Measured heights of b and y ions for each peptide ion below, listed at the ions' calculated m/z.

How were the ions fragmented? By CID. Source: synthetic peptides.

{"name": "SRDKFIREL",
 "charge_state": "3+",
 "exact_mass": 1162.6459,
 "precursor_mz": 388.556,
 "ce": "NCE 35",
 "mz_values": [122.5738, 132.1019, 180.0873, 209.1264, 244.1348, 244.1404, 261.1445, 265.6685, 317.6690, 339.2027, 359.1674, 374.2110, 403.2502, 417.2456, 452.2616, 460.7636, 487.2623, 530.3297, 538.8142, 634.3307, 677.3981, 747.4148, 805.4930, 903.5159, 920.5200],
 "intensity_values": [1, 2, 1, 3, 17, 17, 6, 3, 61, 61, 37, 6, 16, 84, 11, 4, 77, 100, 1, 3, 29, 1, 1, 1, 1],
 "label": ["b2^2", "y1", "b3^2", "y3^2", "b4^2", "b2", "y2", "y4^2", "b5^2", "y5^2", "b3", "b6^2", "y6^2", "y3", "b7^2", "y7^2", "b4", "y4", "y8^2", "b5", "y5", "b6", "y6", "b7", "y7"]}

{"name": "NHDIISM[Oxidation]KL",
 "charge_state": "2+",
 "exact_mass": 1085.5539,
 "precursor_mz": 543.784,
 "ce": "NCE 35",
 "mz_values": [252.1091, 260.1969, 297.1557, 304.1778, 367.1360, 407.2323, 418.2333, 478.2369, 480.2201, 486.7628, 494.2643, 593.3042, 607.3484, 680.3362, 720.4324, 827.3716, 835.4594, 955.4666, 972.5182],
 "intensity_values": [59, 15, 1, 1, 35, 8, 1, 52, 46, 100, 65, 51, 37, 9, 39, 44, 86, 6, 1],
 "label": ["b2", "y2", "b5^2", "y5^2", "b3", "y3", "y7^2", "b8^2", "b4", "y8^2", "y4", "b5", "y5", "b6", "y6", "b7", "y7", "b8", "y8"]}

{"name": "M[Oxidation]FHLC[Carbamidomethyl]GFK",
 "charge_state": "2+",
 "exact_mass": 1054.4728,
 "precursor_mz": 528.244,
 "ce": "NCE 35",
 "mz_values": [256.1203, 294.1812, 295.1111, 351.2027, 353.1460, 381.1918, 381.6567, 432.1700, 454.7260, 455.1909, 511.2333, 545.2541, 624.3174, 705.2847, 761.3763, 762.3062, 908.4447, 909.3746],
 "intensity_values": [1, 5, 16, 17, 1, 80, 23, 26, 8, 2, 68, 12, 56, 15, 100, 43, 10, 40],
 "label": ["y4^2", "y2", "b2", "y3", "b5^2", "y6^2", "b6^2", "b3", "y7^2", "b7^2", "y4", "b4", "y5", "b5", "y6", "b6", "y7", "b7"]}